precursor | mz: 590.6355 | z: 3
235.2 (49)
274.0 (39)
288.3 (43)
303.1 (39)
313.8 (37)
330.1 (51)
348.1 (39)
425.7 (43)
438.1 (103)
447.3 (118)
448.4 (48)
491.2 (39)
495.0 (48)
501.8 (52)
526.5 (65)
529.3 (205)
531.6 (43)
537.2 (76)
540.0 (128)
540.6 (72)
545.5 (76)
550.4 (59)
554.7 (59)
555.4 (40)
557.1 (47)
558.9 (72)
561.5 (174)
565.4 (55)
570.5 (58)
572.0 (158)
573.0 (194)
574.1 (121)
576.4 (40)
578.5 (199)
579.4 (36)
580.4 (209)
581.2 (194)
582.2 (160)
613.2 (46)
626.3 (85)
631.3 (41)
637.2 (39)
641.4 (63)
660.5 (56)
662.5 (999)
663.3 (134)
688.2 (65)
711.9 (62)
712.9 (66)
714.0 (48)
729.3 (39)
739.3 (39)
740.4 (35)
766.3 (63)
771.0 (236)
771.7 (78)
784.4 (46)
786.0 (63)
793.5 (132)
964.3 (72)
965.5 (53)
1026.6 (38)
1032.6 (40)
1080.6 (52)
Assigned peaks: y2 at 288.3; y5 at 626.3; y12(2+) at 662.5; y13(2+) at 711.9; y14(2+) at 793.5; y14(3+) at 529.3; b3 at 348.1; b4 at 447.3; b11(2+) at 573.0; b4 iso1 at 448.4
Possible peptides:
* SPYVFPPAGDISNHLR (confidence 99%)
PTMs: none
Formula: C81H120N22O23
Calculated monoisotopic mass: 1768.8897 Da
Share of listed intensity explained: 32%
From protein: Peptidase A1 domain-containing protein (KP509_02G083800, A0A8T2V807)
Protein positions: 232-247
Measured neutral mass: 1768.885 Da
Order not shown by the fragments: S1-P2, F5-I11, S12-H14, L15-R16

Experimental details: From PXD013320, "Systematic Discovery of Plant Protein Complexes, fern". Sample organism: Ceratopteris richardii. Sample conditions: run type: fraction series; material: frond extract; extract: native extract, size exclusion chromatography. Enzyme: trypsin. Tandem mass spectra were obtained on Orbitrap Fusion. Fragments were measured at unit resolution, so match them within 0.5 m/z.